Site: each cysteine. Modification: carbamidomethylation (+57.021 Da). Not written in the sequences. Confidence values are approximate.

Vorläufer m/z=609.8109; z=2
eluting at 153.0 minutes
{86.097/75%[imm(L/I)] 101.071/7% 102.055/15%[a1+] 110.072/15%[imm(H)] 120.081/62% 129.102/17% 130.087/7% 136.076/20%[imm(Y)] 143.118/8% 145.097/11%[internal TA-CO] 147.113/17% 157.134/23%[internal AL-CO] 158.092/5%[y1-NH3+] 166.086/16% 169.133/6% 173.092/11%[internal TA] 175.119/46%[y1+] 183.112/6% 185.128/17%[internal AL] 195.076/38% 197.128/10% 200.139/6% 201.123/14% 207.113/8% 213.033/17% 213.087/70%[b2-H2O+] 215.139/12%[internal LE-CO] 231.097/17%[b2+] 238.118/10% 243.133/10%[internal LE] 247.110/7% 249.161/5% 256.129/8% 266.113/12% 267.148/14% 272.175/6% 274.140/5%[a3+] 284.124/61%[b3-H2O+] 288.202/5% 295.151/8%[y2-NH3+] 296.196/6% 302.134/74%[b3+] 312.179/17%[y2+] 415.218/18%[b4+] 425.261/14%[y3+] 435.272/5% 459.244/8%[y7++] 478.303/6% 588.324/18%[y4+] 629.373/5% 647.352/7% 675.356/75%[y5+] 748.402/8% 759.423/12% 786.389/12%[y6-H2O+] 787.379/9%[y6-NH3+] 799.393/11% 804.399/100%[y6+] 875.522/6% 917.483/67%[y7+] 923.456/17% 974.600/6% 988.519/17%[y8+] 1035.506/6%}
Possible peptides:
#1 [Acetyl]-STALESYIHR - 0.99
Calculated mass: 1217.6041 Da; Intensity explained: 68%; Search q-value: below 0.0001; Taxon: Danio rerio; Measured neutral mass: 1217.607 Da

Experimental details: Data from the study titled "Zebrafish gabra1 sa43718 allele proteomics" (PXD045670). Organism: Danio rerio. The sample: material: whole brain homogenate. Protease for the digest: trypsin. The measurements were made on Q Exactive.